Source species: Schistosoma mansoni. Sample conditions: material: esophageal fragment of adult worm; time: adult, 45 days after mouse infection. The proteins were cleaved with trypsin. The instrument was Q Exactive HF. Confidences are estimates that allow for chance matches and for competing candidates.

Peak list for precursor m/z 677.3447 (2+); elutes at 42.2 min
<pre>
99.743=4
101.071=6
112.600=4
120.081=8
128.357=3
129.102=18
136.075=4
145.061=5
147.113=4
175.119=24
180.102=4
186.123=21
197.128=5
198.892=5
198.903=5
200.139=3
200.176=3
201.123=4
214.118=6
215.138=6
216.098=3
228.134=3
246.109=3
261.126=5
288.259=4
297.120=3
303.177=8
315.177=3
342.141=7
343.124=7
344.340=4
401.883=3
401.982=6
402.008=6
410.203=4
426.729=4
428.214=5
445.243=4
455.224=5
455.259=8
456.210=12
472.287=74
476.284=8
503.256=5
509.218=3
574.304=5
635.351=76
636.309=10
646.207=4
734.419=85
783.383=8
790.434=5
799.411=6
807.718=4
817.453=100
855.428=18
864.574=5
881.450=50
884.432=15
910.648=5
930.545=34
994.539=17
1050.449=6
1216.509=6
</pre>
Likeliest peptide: SGTNLM(+15.99)VYPVTR, probability 0.99
Monoisotopic mass: 1352.6758 Da | Bonds covered: 8 of 11 | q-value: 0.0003 | Residues the ladder does not order: S1-G2, P9-T11
Assigned peaks:
- 175.119: y1
- 472.287: y4
- 635.351: y5
- 734.419: y6
- 881.450: y7
- 994.539: y8
- 145.061: b2
- 246.109: b3
- 455.259: y4-NH3
- 817.453: y7-CH4SO
- 930.545: y8-CH4SO
- 342.141: b4-H2O
- 343.124: b4-NH3
- 455.224: b5-H2O
- 456.210: b5-NH3
- 197.128: int PV
- 200.139: int NL-CO
- 201.123: int VT
- 216.098: int TN
- 228.134: int NL
- 261.126: int LM(+15.99)
- 136.075: imm Y